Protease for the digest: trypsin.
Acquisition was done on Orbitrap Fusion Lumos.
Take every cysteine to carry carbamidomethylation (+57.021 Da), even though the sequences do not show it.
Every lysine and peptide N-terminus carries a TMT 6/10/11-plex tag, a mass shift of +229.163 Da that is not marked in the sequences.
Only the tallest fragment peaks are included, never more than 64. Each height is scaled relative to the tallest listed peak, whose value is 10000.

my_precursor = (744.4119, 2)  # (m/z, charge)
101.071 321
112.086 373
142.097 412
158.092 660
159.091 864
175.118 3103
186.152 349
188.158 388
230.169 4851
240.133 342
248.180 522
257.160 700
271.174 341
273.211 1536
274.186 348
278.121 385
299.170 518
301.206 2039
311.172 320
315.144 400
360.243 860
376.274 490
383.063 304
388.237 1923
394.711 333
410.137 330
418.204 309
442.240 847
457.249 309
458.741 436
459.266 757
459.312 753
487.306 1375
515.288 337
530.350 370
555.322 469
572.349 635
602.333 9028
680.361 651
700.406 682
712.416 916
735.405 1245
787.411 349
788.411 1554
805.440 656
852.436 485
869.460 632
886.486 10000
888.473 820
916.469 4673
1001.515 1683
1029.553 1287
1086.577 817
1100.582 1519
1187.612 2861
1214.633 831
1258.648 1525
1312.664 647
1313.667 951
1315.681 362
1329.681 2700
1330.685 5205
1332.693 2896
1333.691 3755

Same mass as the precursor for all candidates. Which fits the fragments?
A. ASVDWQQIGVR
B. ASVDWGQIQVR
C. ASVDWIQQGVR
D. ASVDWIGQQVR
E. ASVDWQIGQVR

E
A count of matched b and y ions gives 15 for A, 14 for B, 15 for C, 14 for D and 18 for E.

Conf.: 99%
Explained peaks: y7 at 886.486 | b4 at 602.333 | tag ion at 230.169 | b6 at 916.469 | y1 at 175.118 | y10 at 1187.612 | b1 at 301.206 | b2 at 388.237 | y8 at 1001.515 | b5 at 788.411 | a1 at 273.211 | y9 at 1100.582 | b3 at 487.306 | b7 at 1029.553 | precursor-H2O++ at 735.405 | immonium W at 159.091 | a2 at 360.243 | y4-NH3 at 442.240 | b9 at 1214.633 | a6 at 888.473 | b8 at 1086.577 | y4 at 459.266 | a3 at 459.312 | y2-NH3 at 257.160 | y6 at 700.406 | y1-NH3 at 158.092 | y5 at 572.349 | y7-NH3 at 869.460 | int QIG at 299.170 | y5-NH3 at 555.322 | int WQ at 315.144 | immonium R-NH3 at 112.086 | y2 at 274.186 | immonium Q at 101.071